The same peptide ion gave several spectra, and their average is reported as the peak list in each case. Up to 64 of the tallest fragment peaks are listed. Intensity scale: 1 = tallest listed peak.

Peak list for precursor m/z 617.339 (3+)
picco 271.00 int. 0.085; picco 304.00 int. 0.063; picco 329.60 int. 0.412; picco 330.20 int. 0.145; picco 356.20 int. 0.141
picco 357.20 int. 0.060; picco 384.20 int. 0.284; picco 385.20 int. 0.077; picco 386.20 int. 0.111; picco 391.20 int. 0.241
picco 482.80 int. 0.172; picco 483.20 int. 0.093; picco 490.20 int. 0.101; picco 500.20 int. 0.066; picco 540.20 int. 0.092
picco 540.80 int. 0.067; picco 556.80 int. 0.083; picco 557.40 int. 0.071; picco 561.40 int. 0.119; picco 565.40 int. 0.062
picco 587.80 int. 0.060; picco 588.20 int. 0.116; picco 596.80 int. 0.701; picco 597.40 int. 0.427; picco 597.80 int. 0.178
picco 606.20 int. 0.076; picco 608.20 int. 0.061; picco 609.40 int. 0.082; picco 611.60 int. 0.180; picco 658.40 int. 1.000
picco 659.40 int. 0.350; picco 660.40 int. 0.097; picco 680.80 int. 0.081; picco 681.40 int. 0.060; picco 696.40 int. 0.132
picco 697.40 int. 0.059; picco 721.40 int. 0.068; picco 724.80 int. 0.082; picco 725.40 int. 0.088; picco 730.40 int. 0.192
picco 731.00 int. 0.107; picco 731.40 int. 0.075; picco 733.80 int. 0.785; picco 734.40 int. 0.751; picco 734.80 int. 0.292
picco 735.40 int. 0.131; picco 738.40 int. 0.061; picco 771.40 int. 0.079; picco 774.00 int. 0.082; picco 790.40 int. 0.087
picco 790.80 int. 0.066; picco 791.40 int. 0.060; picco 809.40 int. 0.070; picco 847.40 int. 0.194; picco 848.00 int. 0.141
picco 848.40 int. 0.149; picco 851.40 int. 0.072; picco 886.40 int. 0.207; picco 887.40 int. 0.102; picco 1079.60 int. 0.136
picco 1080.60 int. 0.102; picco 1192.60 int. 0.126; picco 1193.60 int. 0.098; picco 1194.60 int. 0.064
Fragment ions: 271.00 -> b_3, 329.60 -> y_6^2+, 356.20 -> a_4, 384.20 -> b_4, 385.20 -> b_4 isotope, 386.20 -> y_7^2+, 391.20 -> y_3, 482.80 -> b_10^2+, 490.20 -> y_4, 500.20 -> y_9^2+, 540.20 -> b_11^2+, 556.80 -> y_10^2+, 561.40 -> y_5, 587.80 -> b_12-H2O^2+, 596.80 -> b_12^2+, 609.40 -> b_7, 611.60 -> parent-H2O^3+, 658.40 -> y_6, 659.40 -> y_6 isotope, 680.80 -> b_14^2+, 730.40 -> b_15^2+, 733.80 -> y_14^2+, 738.40 -> b_8, 771.40 -> y_7, 774.00 -> b_16^2+, 790.40 -> y_15^2+, 847.40 -> y_16^2+, 851.40 -> b_9, 886.40 -> y_8, 887.40 -> y_8 isotope, 1079.60 -> b_11, 1080.60 -> b_11 isotope, 1192.60 -> b_12, 1193.60 -> b_12 isotope
Call: GVNLPGAELLDLPAVSER, 0.99
Chemical formula: C81H136N22O27
Backbone bonds with an ion: 13 of 17

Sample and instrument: Derived from Danio rerio. Fragmented using CID. Fragment masses are of low resolution, good to about 0.5 m/z.